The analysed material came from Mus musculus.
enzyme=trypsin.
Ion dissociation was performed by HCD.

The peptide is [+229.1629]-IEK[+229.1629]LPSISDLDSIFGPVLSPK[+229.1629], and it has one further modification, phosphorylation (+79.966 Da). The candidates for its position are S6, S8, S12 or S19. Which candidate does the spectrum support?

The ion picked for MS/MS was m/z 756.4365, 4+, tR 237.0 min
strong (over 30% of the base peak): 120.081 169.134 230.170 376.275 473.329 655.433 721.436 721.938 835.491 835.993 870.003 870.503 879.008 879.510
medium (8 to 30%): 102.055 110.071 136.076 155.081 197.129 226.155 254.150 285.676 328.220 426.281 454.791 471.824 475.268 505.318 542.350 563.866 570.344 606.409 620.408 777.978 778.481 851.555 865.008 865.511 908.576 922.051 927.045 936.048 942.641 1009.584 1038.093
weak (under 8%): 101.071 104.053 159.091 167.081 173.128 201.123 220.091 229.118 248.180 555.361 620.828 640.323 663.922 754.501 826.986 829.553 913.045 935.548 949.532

The residue carrying it is S19: [+229.1629]-IEK[+229.1629]LPSISDLDSIFGPVLS[+79.9663]PK[+229.1629]. Take y6^2+ at 475.268, b12^2+ at 879.008 and b13^2+ at 935.548: this evidence fits S19 and not S12. Judged by b9^2+ at 721.436, b11^2+ at 835.491 and b12^2+ at 879.008, the fit is to S19 and not to S8. What is seen for b9^2+ at 721.436, b11^2+ at 835.491 and b12^2+ at 879.008 fits S19 and does not fit S6.

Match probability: 0.99
Annotated peaks: 376.275 is y1, 473.329 is y2, 640.323 is y3, 949.532 is y6, 475.268 is y6^2+, 829.553 is b3, 942.641 is b4, 471.824 is b4^2+, 563.866 is b6^2+, 620.408 is b7^2+, 663.922 is b8^2+, 721.436 is b9^2+, 777.978 is b10^2+, 835.491 is b11^2+, 879.008 is b12^2+, 935.548 is b13^2+, 542.350 is y3-98, 655.433 is y4-98, 328.220 is y4-98^2+, 754.501 is y5-98, 851.555 is y6-98, 426.281 is y6-98^2+, 908.576 is y7-98, 454.791 is y7-98^2+, 826.986 is b11-17^2+, 870.003 is b12-18^2+, 927.045 is b13-17^2+, 155.081 is int GP, 169.134 is int PV-28, 173.128 is int SI-28, 197.129 is int PV, 201.123 is int SI, 229.118 is int DL, 254.150 is int GPV, 102.055 is imm. E, 120.081 is imm. F, 230.170 is tag ion, 721.938 is b9^2+ M+1, 778.481 is b10^2+ M+1, 835.993 is b11^2+ M+1, 870.503 is b12-18^2+ M+1, 879.510 is b12^2+ M+1, 936.048 is b13^2+ M+1